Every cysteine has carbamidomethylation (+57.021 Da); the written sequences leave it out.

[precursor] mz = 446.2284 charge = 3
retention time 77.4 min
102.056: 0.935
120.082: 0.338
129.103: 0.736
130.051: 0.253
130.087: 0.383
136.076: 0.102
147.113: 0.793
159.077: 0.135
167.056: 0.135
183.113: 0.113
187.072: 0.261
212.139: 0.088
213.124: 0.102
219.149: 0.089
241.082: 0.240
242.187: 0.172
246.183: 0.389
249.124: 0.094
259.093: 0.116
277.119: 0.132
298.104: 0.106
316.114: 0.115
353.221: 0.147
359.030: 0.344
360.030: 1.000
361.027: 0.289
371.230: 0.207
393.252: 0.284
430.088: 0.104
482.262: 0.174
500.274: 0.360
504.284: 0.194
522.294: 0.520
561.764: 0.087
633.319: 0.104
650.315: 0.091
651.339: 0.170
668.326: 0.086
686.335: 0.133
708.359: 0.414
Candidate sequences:
- KLEEEGEQ[Deamidated]FVK (almost certain)
Chemical formula: C59H93N13O22; Precursor error: +5.6 ppm; Matched intensity: 72%; Protein: Sterol carrier protein 2 (SCP2, P22307); Species: Homo sapiens
Fragment matches: 102.056 E immonium, 120.082 F immonium, 129.103 y1-H2O, 130.087 y1-NH3, 147.113 y1, 159.077 int. EG-CO, 187.072 int. EG, 241.082 int. EE-H2O, 242.187 b2, 246.183 y2, 249.124 int. Q[Deamidated]F-CO, 259.093 int. EE, 277.119 int. Q[Deamidated]F, 298.104 int. EEG-H2O, 316.114 int. EEG, 353.221 b3-H2O, 371.230 b3, 393.252 y3, 482.262 b4-H2O, 500.274 b4, 504.284 y4-H2O, 522.294 y4, 651.339 y5, 668.326 b6-H2O, 686.335 b6, 708.359 y6

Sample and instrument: The sample was prepared from Homo sapiens. Digestion protease: trypsin. Fragmentation type: HCD.